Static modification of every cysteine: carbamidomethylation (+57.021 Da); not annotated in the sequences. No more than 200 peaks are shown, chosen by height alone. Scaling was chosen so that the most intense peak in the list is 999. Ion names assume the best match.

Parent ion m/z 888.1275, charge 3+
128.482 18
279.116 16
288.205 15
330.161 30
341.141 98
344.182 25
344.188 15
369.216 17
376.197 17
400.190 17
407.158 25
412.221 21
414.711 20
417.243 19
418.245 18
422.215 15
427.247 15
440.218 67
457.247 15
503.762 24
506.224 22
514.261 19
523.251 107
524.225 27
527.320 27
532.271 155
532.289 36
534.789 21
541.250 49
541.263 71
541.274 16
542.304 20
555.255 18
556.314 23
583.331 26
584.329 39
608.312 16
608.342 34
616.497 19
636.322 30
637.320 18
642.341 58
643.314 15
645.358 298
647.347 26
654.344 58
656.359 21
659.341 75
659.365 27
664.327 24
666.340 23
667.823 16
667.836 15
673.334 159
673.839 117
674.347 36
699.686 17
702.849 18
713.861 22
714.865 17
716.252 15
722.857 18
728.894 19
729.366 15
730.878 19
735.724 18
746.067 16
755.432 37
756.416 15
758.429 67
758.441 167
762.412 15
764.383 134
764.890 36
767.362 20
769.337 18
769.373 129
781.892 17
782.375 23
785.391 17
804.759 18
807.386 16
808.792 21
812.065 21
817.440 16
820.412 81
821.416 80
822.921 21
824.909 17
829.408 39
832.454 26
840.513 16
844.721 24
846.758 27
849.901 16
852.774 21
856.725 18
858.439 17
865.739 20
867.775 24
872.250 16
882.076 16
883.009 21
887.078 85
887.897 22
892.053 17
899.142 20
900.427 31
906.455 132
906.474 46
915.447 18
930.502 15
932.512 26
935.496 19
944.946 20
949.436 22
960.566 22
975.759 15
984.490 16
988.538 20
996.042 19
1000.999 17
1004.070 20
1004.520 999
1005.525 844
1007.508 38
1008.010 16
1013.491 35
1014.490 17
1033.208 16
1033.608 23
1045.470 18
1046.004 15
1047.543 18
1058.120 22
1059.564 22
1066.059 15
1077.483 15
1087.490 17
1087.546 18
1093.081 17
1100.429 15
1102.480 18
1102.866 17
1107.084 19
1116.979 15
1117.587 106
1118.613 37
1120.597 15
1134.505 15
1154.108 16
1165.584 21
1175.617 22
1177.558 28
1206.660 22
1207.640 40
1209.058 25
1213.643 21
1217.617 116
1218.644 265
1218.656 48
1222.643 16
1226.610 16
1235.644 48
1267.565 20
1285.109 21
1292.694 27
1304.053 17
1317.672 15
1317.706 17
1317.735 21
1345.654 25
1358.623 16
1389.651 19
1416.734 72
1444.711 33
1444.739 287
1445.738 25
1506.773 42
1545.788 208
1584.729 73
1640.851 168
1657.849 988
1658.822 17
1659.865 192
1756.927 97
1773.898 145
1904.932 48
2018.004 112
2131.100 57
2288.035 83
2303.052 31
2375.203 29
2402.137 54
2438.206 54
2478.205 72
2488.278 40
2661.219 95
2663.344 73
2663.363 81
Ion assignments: 288.205 y2, 417.243 y3, 440.218 internal VPDQ, 514.261 y4-H2O, 532.271 y4, 541.263 internal PDQVT, 645.358 y5, 654.344 internal PDQVTI, 659.365 y11++, 664.327 b6, 673.334 b12++, 673.839 b12++ isotope, 674.347 b12++ 2nd isotope, 713.861 b13-H2O++, 722.857 b13++, 758.441 y6, 764.383 b14-H2O++, 764.890 b14-H2O++ isotope, 804.759 y21+++, 820.412 y14-H2O++, 906.455 b8, 935.496 y16++, 1000.999 b18-NH3++, 1004.520 y8, 1005.525 y8 isotope, 1066.059 b19++, 1117.587 y9, 1206.660 y21++, 1217.617 b11, 1218.644 y10, 1235.644 b22-H2O++, 1317.672 a12, 1317.706 y11, 1345.654 b12, 1416.734 a13, 1444.739 b13, 1445.738 b13 isotope, 1545.788 b14, 1640.851 b15-H2O, 1657.849 y14, 1756.927 y15, 1773.898 b16, 1904.932 b17, 2018.004 b18, 2131.100 b19, 2375.203 b21, 2488.278 b22
Rank 1: SYIDKGELVPDQVTIDMLIDEIR [very high, 99%]
Modified residues: none
Calculated mass: 2661.3571 Da
Precursor mass error: +1.3 ppm
Share of listed intensity explained: 59%
From protein: Adenylate kinase (adk, A0A3M7L7U9)
Species: Chryseobacterium nematophagum
Neutral mass: 2661.361 Da

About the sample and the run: Taxon: Chryseobacterium nematophagum. The study asks how Rhs toxin complexes (RtnA, RtnB, RtnC) of Chryseobacterium nematophagum are secreted and whether secretion depends on the type IX secretion system. Culture supernatant proteins (secretomes) from wild type and a T9SS mutant were compared by label-free proteomics, three replicates each. Sample conditions: material: culture supernatant (secreted proteins); time: overnight culture; extract: TCA precipitation. The protease used was trypsin. Data acquired on timsTOF HT.